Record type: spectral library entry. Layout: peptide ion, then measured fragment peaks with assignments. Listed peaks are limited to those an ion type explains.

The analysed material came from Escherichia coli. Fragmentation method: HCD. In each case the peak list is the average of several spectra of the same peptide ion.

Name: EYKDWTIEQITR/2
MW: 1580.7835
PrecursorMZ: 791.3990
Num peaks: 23
136.07 18 immonium Y
175.12 29 y1
244.13 10 int(KD)
259.14 6 y2-NH3
265.12 38 a2
276.17 14 y2
292.16 11 int(YK)
293.11 6 b2
389.25 11 y3
517.31 26 y4
518.22 46 b4-H2O
536.23 19 b4
645.34 36 y10++
646.35 53 y5
704.30 5 b5-H2O
726.88 9 y11++
727.37 6 y11++ 13C
759.43 43 y6
782.39 30 p-H2O++
860.48 91 y7
1046.56 82 y8
1161.58 100 y9
1289.68 14 y10
Estimated probability: 0.99

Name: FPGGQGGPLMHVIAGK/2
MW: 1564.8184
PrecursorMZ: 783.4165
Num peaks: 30
110.07 80 immonium H
120.08 32 immonium F
129.10 21 y1-H2O
147.11 16 y1
204.13 51 y2
217.13 41 a2
245.13 19 b2
275.17 100 y3
302.15 15 b3
388.25 71 y4
487.23 19 b5
487.32 23 y5
540.25 85 b11++
589.79 56 b12++
624.38 35 y6
646.34 15 b13++
646.83 19 b13++ 13C
661.35 18 y14++
709.88 82 y15++
755.42 19 y7
774.41 17 p-H2O++
774.90 20 p-NH3++
775.39 20 p-NH3++ 13C
811.40 14 b9
942.44 43 b10
965.55 26 y9
1022.57 24 y10
1178.56 27 b12
1291.66 14 b13
1321.69 40 y14
Estimated probability: 0.99

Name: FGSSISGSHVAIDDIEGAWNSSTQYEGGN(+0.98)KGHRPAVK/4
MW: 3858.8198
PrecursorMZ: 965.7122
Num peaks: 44
292.13 11 b3
361.15 11 b4-H2O
414.27 17 y4
446.78 14 y8++
474.24 10 b5-H2O
678.31 12 b14-H2O++
687.32 53 b14++
764.46 18 y7
808.38 9 b16++
821.92 14 y15++
836.89 10 b17++
860.39 8 b9
865.43 27 y16++
892.55 54 y8
908.95 55 y17++
956.97 15 y18-H2O++
957.46 26 y18-NH3++
959.46 18 b10
1030.50 23 b11
1050.01 10 y19-H2O++
1050.50 23 y19-NH3++
1059.01 86 y19++
1094.53 28 y20++
1114.04 11 y21-H2O++
1114.53 23 y21-NH3++
1121.62 17 y11
1122.61 8 y11 13C
1123.04 100 y21++
1143.58 19 b12
1178.56 19 y22-H2O++
1187.57 67 y22++
1238.25 8 y36+++
1244.11 9 y23++
1250.66 10 y12
1258.61 12 b13
1301.63 12 y24++
1359.14 15 y25++
1373.64 49 b14
1413.72 10 y13
1415.68 8 y26++
1451.19 12 y27++
1486.72 18 b15
1615.76 14 b16
1743.82 20 b18
Estimated probability: 0.99